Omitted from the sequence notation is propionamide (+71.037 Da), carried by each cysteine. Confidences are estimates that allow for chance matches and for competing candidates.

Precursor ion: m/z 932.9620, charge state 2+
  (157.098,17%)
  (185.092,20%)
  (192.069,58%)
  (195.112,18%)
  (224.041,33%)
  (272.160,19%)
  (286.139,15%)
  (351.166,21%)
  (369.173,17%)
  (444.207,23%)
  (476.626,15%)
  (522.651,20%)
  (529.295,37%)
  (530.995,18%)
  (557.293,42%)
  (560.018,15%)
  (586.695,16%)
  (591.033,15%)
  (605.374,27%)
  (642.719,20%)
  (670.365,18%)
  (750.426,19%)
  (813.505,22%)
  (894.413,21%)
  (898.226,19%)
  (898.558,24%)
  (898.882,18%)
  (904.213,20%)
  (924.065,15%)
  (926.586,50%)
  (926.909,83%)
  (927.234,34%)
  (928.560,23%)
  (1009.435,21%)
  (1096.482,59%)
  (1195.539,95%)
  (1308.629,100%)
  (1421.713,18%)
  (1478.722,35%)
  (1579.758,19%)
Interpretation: SPTTGIIVSDLTMEMNR 0.99
Mods: none | Formula: C77H133N21O28S2 | Theoretical neutral mass: 1863.9070 Da | Share of listed intensity explained: 49% | Backbone bonds with an ion: 9 of 16 | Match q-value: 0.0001 | Taxon: Mus musculus | Measured neutral mass: 1863.909 Da
Peaks accounted for:
y7	894.413
y8	1009.435
y9	1096.482
y10	1195.539
y11	1308.629
y12	1421.713
y13	1478.722
y14	1579.758
b2	185.092
b3	286.139
b5	444.207
b6	557.293
b7	670.365
b4-H2O	369.173
a2	157.098
a6	529.295
internal TGI	272.160

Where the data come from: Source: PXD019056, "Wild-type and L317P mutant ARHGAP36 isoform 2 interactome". The sample comes from Mus musculus. Sample details: strain: NIH-3T3; material: fibroblast cells; treatment: retroviral transduction of ARHGAP36-LAP; time: 24 hours after transduction; medium: DMEM with 10% calf serum; extract: LAP tandem affinity purification (anti-GFP and S-protein beads), on-bead digest. Digested with trypsin.